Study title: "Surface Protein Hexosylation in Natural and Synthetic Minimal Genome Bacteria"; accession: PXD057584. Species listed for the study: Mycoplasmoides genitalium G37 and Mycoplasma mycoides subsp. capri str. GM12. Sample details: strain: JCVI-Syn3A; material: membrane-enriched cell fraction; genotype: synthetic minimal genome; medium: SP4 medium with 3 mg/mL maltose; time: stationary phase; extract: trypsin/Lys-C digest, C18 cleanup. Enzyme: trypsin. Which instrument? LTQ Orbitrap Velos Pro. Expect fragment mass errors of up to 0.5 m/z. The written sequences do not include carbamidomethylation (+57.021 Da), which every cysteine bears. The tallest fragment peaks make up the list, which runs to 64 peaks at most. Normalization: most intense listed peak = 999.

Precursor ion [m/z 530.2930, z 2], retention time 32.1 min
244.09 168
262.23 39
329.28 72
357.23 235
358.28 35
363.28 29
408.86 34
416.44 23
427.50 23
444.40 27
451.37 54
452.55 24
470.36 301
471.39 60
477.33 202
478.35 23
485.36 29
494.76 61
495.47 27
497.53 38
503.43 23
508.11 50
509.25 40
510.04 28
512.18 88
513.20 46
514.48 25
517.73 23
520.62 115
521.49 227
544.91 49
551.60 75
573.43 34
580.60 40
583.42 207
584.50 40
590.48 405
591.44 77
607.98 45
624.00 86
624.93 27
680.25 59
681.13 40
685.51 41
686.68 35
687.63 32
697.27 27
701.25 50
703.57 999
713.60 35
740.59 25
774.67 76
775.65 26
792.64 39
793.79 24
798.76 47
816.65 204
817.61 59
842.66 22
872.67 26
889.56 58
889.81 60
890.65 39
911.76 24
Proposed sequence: DGAILINTSR
Confidence: 0.99
Modified residues: none
Matched intensity: 65%
Bond coverage: 6 of 9
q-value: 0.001
Source protein: NAD binding domain of 6-phosphogluconate dehydrogenase family protein (TS59_0034, A0AAE2JTF9)
Assignments: y2 at 262.23, y3 at 363.28, y4 at 477.33, y5 at 590.48, y6 at 703.57, y7 at 816.65, b3 at 244.09, b4 at 357.23, b5 at 470.36, b6 at 583.42, y5-NH3 at 573.43, y6-H2O at 685.51, a4 at 329.28, precursor-H2O^2+ at 521.49, b4 M+1 at 358.28, b5 M+1 at 471.39, y4 M+1 at 478.35, b6 M+1 at 584.50, y5 M+1 at 591.44, y7 M+1 at 817.61